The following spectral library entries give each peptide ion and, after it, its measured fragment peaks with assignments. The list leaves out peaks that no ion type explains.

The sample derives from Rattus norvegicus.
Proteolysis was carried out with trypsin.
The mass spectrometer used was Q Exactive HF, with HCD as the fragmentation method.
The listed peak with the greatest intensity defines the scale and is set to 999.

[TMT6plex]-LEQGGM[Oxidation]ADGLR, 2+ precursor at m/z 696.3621
112.087: 13 [immonium R-NH3], 158.092: 20 [y1-NH3], 175.119: 103 [y1], 230.170: 99 [tag ion], 315.259: 22 [a1],
343.255: 37 [b1], 345.225: 237 [y3], 472.298: 40 [b2], 600.354: 21 [b3], 664.363: 999 [parent-CH4SO++],
687.359: 33 [parent-H2O++], 714.401: 15 [b5], 728.369: 12 [y8-CH4SO], 856.427: 19 [y9-CH4SO], 983.501: 103 [b8-CH4SO],
985.474: 32 [y10-CH4SO], 1040.528: 13 [b9-CH4SO], 1047.498: 34 [b8]
Reliability: high, 99%

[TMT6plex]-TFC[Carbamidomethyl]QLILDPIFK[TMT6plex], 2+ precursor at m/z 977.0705
120.081: 21 [immonium F], 230.171: 208 [tag ion], 331.217: 87 [b1], 376.275: 217 [y1], 478.287: 69 [b2],
523.345: 162 [y2], 610.330: 23 [a3], 638.319: 54 [b3], 733.483: 999 [y4], 738.387: 25 [a4],
766.378: 127 [b4], 848.505: 124 [y5], 851.465: 37 [a5], 879.459: 193 [b5], 961.598: 100 [y6],
968.063: 36 [parent-H2O++], 992.544: 201 [b6], 1074.685: 82 [y7], 1105.622: 88 [b7], 1187.742: 25 [y8],
1202.625: 22 [b8-H2O], 1220.658: 506 [b8], 1430.795: 16 [b10], 1475.855: 18 [y10], 1476.867: 25 [y10 isotope],
1577.852: 20 [b11], 1622.940: 19 [y11]
Reliability: high, 99%